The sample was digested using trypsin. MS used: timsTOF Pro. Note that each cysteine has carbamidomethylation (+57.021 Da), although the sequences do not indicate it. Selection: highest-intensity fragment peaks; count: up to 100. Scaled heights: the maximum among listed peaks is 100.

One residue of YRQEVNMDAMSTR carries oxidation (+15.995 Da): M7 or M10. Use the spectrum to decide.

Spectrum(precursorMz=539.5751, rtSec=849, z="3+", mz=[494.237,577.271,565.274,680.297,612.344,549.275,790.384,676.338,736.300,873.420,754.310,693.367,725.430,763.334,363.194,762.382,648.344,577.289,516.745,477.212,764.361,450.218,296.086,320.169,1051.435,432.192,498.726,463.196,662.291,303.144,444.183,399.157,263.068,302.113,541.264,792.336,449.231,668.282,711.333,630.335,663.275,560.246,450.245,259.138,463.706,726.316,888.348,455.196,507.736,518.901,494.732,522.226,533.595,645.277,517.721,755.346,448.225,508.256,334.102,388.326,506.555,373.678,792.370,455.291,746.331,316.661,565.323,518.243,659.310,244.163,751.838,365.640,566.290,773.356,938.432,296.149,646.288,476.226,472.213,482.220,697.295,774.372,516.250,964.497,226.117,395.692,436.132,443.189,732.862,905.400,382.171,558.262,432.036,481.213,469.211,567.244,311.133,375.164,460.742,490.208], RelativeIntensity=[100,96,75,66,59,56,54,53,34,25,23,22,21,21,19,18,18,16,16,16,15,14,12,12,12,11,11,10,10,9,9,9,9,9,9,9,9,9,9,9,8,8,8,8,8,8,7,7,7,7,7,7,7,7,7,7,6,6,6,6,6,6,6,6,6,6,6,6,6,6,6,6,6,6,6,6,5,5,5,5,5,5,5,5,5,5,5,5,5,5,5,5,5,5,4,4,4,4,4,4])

A modification at M7 accounts for y4 at 494.237, y5 at 565.274 and y6 at 680.297, whereas one at M10 does not. Localized to M7: YRQEVNM(ox)DAMSTR.

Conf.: 0.99
Peak annotations: 259.138 y2-17, 263.068 int(M(ox)D), 303.144 b2-17, 320.169 b2, 334.102 int(M(ox)DA), 363.194 y3, 395.692 b6^2, 448.225 b3, 469.211 b7^2, 476.226 y4-18, 477.212 y4-17, 494.237 y4, 517.721 b8-18^2, 518.243 p-64^3, 549.275 a4, 560.246 b4-17, 565.274 y5, 577.271 b4, 648.344 a5, 659.310 b5-17, 662.291 y6-18, 663.275 y6-17, 676.338 b5, 680.297 y6, 762.382 a6, 763.334 y7-64, 773.356 b6-17, 790.384 b6, 873.420 b7-64